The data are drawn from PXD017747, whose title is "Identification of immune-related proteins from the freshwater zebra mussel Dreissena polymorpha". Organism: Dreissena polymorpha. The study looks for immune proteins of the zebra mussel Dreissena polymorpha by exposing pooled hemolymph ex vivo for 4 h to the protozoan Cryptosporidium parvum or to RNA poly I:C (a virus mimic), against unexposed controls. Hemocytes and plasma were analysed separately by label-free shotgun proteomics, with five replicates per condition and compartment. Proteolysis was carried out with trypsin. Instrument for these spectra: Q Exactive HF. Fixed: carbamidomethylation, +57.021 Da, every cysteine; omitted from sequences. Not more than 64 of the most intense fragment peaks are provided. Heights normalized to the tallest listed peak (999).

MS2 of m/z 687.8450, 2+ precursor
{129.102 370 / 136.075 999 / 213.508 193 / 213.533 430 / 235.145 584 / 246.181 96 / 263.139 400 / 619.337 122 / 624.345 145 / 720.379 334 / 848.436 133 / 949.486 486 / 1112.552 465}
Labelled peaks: {"y5": 619.337, "y6 +T": 720.379, "y7 +Q": 848.436, "y8 +T": 949.486, "y9 +Y": 1112.552, "b2 +VY": 263.139, "y1-H2O": 129.102, "a2": 235.145, "immonium Y": 136.075}
Best hit: VYYTQTMQGRK - 0.99
PTMs: none
Formula: C60H95N17O18S
Calculated mass: 1373.6762 Da
Explained intensity: 82%
Cleavages seen: 5 of 10
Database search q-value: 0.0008
Protein: C1q domain-containing protein (DPMN_163973, A0A9D4EUZ5)
Protein positions: 85-95
Taxon: Dreissena polymorpha
Precursor neutral mass: 1373.675 Da